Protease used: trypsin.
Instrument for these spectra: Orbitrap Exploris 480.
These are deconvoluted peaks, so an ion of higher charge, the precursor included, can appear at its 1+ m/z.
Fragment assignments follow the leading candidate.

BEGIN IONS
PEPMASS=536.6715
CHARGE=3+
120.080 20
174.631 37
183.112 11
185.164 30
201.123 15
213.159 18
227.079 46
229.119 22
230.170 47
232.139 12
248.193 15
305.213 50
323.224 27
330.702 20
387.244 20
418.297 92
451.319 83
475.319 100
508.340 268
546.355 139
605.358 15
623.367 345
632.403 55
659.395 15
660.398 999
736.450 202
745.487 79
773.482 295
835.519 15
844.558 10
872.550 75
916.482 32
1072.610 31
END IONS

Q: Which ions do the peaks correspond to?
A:
m/z 451.319: y1
m/z 508.340: y2
m/z 623.367: y3
m/z 736.450: y4
m/z 835.519: y5
m/z 418.297: b1
m/z 475.319: b2
m/z 546.355: b3
m/z 660.398: b4
m/z 773.482: b5
m/z 872.550: b6
m/z 605.358: y3-H2O
m/z 632.403: a4
m/z 745.487: a5
m/z 844.558: a6
m/z 185.164: internal IV-CO
m/z 201.123: internal ID-CO
m/z 213.159: internal IV
m/z 229.119: internal ID
m/z 305.213: whole tag

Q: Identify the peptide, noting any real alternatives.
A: (tmtpro)-LGANIVIDGK(tmtpro), probability 99%

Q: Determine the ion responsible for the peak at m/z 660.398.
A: The peak at m/z 660.398 is assigned to b4, which represents the first 4 residues (LGAN), charge 1+.

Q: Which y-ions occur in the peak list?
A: y1, y2, y3, y4 and y5.